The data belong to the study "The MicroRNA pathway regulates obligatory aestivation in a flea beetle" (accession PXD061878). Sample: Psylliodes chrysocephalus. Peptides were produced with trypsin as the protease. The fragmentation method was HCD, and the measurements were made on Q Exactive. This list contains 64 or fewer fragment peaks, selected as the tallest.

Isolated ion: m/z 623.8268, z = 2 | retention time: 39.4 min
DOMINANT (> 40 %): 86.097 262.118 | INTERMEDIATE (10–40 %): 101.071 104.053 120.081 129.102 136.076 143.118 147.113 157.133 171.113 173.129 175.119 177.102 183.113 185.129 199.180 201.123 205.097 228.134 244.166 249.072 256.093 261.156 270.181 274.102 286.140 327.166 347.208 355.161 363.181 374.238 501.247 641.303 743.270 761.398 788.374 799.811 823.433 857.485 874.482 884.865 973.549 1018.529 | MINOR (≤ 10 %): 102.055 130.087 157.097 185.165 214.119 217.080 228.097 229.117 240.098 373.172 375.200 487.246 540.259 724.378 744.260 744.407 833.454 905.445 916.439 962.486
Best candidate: DGTVLC(cam)QVINK
Certainty: 0.99
Mods: carbamidomethylation on C6
Elemental formula: C52H91N15O18S
Calculated mass: 1245.6387 Da
Mass error: +0.3 ppm
Bond coverage: 6 of 10
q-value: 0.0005
Protein: Calponin-homology (CH) domain-containing protein (PSYICH_LOCUS7591, A0A9P0CUG5)
Residues: 47-57
Measured neutral mass: 1245.639 Da
Stretches of unproven order: D1-T3, C6-V8
Fragment ions: 86.097 imm L/I; 101.071 imm Q; 129.102 y1-H2O+; 130.087 y1-NH3+; 147.113 y1+; 256.093 b3-H2O+; 261.156 y2+; 274.102 b3+; 355.161 b4-H2O+; 373.172 b4+; 374.238 y3+; 501.247 int. VLC(cam)Q; 761.398 y6+; 874.482 y7+; 973.549 y8+